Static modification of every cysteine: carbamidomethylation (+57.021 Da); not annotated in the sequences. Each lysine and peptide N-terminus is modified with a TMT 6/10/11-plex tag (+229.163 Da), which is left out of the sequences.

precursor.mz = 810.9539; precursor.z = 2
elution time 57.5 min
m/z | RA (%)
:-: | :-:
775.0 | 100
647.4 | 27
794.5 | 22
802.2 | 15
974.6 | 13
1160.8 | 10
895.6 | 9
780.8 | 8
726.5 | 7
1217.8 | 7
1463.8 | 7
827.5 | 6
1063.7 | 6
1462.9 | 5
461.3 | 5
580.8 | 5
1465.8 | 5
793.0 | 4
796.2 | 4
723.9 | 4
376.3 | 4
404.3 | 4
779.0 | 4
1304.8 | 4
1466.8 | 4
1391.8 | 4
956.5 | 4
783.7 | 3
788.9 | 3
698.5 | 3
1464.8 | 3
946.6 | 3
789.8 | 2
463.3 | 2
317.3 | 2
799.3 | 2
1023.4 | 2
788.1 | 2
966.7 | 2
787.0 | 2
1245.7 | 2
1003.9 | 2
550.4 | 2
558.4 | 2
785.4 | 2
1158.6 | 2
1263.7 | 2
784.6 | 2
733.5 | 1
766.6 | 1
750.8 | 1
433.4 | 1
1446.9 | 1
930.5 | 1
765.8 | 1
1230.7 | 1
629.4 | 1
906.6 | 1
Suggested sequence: SSGPPATFPSSK
Assignment confidence: firm, 99%
PTMs: only the fixed ones | Theoretical neutral mass: 1619.8925 Da | Precursor error: +0.5 ppm | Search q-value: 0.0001 | Protein: 2-oxoglutarate dehydrogenase-like, mitochondrial (OGDHL, Q9ULD0) | Location: 33-44 | Species: Homo sapiens | Observed mass: 1619.893 Da
Matched peaks: 317.3 -> b1, 404.3 -> b2, 433.4 -> a3, 461.3 -> b3, 463.3 -> y2, 550.4 -> y3, 558.4 -> b4, 580.8 -> y9^2, 647.4 -> y4, 698.5 -> a6, 726.5 -> b6, 794.5 -> y5, 802.2 -> parent-H2O^2, 827.5 -> b7, 895.6 -> y6, 946.6 -> a8, 956.5 -> b8-H2O, 974.6 -> b8, 1063.7 -> y8, 1158.6 -> b10, 1160.8 -> y9, 1217.8 -> y10, 1245.7 -> b11, 1304.8 -> y11

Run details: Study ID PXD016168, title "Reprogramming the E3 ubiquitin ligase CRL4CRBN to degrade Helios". Biological source: Homo sapiens. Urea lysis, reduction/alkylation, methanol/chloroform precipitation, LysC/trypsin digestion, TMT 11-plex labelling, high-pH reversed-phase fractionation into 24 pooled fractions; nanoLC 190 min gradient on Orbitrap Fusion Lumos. Conditions of this sample: run type: fraction series; strain: Jurkat; material: cells; health: T-cell acute lymphoblastic leukemia cell line; time: 4 hours; tmt channels: vehicle (DMSO) x3, ALV1 1 µM, ALV2 1 µM; fraction: 21. Digested with trypsin. Instrument: Orbitrap Fusion Lumos, CID. Low-resolution MS/MS; allow 0.5 m/z on fragment masses.